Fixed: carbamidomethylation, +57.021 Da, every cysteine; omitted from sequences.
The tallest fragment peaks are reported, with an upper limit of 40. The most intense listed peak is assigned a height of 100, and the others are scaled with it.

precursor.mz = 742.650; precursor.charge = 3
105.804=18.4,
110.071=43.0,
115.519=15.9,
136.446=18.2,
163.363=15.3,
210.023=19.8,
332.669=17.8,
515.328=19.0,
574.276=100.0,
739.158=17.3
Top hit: RAHQGNAYEEDDEHPGMNR
How sure: uncertain
Measured neutral mass: 2224.928 Da
Peak identities: 574.276 is y(5); 332.669 is b(6)^2+; 110.071 is immonium H

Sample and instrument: The proteins underwent trypsin digestion. Fragment spectra were generated by HCD and measured on Q Exactive.